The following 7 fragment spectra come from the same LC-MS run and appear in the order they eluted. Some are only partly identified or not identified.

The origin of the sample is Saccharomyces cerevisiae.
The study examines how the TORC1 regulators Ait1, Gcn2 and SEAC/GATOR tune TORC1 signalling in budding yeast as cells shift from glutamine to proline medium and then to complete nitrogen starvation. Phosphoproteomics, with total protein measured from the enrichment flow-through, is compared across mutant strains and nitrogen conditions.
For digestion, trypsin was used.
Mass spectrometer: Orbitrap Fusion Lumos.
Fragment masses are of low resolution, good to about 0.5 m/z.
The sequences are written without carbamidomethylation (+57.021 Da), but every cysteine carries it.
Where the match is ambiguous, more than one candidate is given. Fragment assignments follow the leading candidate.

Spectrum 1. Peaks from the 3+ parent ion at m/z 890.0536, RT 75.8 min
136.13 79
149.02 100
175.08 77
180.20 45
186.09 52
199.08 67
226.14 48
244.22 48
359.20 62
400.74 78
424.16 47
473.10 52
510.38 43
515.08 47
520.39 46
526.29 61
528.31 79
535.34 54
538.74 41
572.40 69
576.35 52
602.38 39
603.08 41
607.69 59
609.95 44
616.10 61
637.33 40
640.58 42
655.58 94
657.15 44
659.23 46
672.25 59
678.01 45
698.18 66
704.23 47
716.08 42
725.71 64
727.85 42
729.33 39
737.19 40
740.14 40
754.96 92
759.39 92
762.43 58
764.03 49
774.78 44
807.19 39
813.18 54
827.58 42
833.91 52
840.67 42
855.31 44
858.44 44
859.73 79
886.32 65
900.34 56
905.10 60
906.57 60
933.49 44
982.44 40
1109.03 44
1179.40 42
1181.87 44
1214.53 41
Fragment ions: y1 (175.08) | b2 (186.09) | y4 (526.29) | y5 (655.58) | b12++ (678.01) | b7 (740.14) | b9 (982.44) | y10 (1214.53)
Ranked matches:
- GQGSNS(ph)EIEQEDVDTSQQEHTLR via the M+1 peak [outside chance]
- GQGS(ph)NSEIEQEDVDTSQQEHTLR via the M+1 peak [outside chance]
- GQGSNSEIEQEDVDTS(ph)QQEHTLR via the M+1 peak [outside chance]

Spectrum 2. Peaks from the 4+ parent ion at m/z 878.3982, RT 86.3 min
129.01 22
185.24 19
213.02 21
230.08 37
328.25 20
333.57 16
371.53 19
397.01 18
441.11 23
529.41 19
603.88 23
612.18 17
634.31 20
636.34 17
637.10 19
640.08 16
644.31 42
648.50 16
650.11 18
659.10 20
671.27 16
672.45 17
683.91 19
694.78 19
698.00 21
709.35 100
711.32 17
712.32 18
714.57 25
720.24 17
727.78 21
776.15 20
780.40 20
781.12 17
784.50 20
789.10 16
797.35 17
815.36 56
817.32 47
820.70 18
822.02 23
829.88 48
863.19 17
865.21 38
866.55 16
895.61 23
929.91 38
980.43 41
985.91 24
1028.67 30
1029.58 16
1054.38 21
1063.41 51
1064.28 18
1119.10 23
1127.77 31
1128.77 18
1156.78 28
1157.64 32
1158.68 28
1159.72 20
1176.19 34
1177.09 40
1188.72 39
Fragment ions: y1-H2O (129.01) | y9++ or y5-H2O (529.41) | y11++ (636.34) | y6 (644.31) | y15++ or a8 (815.36) | y22+++ (817.32) | y16++ (865.21) | y17++ (929.91) | y18++ (980.43) | y19++ (1028.67) | y21-H3PO4++ (1127.77) | y22-H3PO4++ or y21++ (1176.19)
Ranked matches:
- LPNNDSTTSMPES(ph)PTEVAGDDVDREKPPESSK via the M+1 peak [favoured]
- LPNNDSTTS(ph)MPESPTEVAGDDVDREKPPESSK via the M+1 peak [outside chance]
- LPNNDS(ph)TTSMPESPTEVAGDDVDREKPPESSK via the M+1 peak [outside chance]

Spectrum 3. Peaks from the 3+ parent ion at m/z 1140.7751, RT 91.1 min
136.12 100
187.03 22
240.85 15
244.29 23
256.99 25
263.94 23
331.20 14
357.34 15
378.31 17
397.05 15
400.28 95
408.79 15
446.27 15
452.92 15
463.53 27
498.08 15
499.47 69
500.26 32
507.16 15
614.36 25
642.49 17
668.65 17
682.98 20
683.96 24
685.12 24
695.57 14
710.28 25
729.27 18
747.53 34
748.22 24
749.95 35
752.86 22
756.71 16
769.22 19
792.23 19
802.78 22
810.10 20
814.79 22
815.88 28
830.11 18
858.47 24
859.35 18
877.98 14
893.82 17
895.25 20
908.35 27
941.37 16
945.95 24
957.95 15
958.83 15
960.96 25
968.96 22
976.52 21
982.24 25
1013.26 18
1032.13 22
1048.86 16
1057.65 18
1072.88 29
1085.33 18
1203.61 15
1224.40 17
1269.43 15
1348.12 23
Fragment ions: imm. Y (136.12) | b2 (187.03) | y3 (400.28) | y4 (499.47) | y5 (614.36) | y23-H3PO4++ (1348.12)
Ranked matches:
- GEYYNQDNNDGLEEDES(ph)ES(ph)EQEADVPKR via the M+1 peak [outside chance]
- GEYY(ph)NQDNNDGLEEDESES(ph)EQEADVPKR via the M+1 peak [outside chance]
- GEY(ph)YNQDNNDGLEEDESES(ph)EQEADVPKR via the M+1 peak [outside chance]
- GEYY(ph)NQDNNDGLEEDES(ph)ESEQEADVPKR via the M+1 peak [outside chance]

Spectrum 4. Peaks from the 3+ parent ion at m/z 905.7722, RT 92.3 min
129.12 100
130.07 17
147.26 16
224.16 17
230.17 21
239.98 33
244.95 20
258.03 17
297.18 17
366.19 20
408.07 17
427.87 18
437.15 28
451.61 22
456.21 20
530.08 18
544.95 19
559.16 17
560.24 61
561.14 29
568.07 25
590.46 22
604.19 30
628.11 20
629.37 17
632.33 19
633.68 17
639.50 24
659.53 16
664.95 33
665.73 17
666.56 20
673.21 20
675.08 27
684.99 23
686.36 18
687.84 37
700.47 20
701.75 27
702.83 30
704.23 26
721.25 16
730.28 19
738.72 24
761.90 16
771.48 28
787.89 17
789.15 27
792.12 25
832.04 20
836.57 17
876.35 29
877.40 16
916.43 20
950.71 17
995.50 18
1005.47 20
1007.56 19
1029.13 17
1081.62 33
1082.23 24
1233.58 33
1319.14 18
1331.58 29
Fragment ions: -
Ranked matches: no confident match

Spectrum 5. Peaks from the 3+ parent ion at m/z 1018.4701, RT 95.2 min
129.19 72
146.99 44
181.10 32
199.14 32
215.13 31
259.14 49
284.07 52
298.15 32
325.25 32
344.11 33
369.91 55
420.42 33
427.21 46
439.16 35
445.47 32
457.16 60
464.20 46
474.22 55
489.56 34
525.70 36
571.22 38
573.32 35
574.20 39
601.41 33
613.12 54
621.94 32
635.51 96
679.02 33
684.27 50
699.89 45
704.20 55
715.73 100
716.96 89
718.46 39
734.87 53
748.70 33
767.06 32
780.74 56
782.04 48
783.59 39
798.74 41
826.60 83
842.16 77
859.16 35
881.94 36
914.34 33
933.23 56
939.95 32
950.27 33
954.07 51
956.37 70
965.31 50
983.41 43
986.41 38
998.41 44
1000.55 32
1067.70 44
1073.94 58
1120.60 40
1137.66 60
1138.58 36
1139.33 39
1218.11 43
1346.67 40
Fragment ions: y1-H2O (129.19) | y1 (146.99) | y4 (420.42) | b5 (474.22) | b13++ (601.41) | y7 (635.51) | b15++ (715.73) | b9 (826.60) | b11 (1000.55) | y12-H3PO4 (1137.66) | y12-H3PO4 13C (1138.58)
Ranked matches:
- KGSSNPPSASSSNNNFLQATFS(ph)NGASTATK via the M+1 peak [outside chance]
- KGSSNPPSASSSNNNFLQATFSNGAS(ph)TATK via the M+1 peak [outside chance]
- KGSSNPPSASSSNNNFLQAT(ph)FSNGASTATK via the M+1 peak [outside chance]

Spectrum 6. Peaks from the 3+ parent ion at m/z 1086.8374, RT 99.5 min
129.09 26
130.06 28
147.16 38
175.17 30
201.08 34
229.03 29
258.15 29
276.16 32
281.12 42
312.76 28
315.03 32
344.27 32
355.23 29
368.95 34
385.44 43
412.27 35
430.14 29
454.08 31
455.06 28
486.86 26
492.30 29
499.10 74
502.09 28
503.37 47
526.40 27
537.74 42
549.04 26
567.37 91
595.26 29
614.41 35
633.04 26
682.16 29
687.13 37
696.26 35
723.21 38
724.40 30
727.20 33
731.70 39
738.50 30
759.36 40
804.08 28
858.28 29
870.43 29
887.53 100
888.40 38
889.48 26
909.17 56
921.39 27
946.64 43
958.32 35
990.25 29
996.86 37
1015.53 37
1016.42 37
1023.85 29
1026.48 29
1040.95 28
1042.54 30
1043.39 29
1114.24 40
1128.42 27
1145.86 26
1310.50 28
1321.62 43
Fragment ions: y1-H2O (129.09) | y1-NH3 (130.06) | y1 (147.16) | a2 (201.08) | b2 (229.03) | y2-H2O (258.15) | y2 (276.16) | a3 (315.03) | b4-H2O (412.27) | b4 (430.14) | y4 (503.37) | b5-H2O (526.40) | y8 (887.53) | y8 13C (888.40) | y17++ (958.32) | y9 (1015.53) | b24++ (1321.62)
Ranked matches:
- LDNSNSSES(ph)ETVVNSENNLEKPSSLNIEK via the M+1 peak [outside chance]
- LDNSNSS(ph)ESETVVNSENNLEKPSSLNIEK via the M+1 peak [outside chance]
- LDNSNSSESETVVNS(ph)ENNLEKPSSLNIEK via the M+1 peak [outside chance]
- LDNSNSSESET(ph)VVNSENNLEKPSSLNIEK via the M+1 peak [outside chance]

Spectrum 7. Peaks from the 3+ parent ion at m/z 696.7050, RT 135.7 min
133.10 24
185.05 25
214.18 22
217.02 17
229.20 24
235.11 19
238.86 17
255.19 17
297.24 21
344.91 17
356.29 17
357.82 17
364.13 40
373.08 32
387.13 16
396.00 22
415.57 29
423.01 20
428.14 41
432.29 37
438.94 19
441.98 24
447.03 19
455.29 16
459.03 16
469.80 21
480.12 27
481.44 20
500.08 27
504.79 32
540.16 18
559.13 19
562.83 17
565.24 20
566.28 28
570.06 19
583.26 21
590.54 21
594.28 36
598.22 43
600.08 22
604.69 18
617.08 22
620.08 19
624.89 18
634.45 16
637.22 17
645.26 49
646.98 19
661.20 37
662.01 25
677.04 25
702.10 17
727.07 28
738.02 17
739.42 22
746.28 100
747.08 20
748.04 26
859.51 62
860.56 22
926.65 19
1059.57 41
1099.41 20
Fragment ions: a2 (185.05) | y3 (387.13) | y10++ or b12-H3PO4++ (566.28) | y5 or b6 (645.26) | y6 (746.28) | y6 13C (747.08) | y7 (859.51) | y7 13C (860.56) | y9 (1059.57)
Ranked matches:
- VIPPAS(ph)PSQASILTEEVIR via the M+1 peak [uncertain]
- VIPPASPS(ph)QASILTEEVIR via the M+1 peak [outside chance]
- VIPPASPSQAS(ph)ILTEEVIR via the M+1 peak [outside chance]
Source protein: THO complex subunit 2 (THO2, P53552)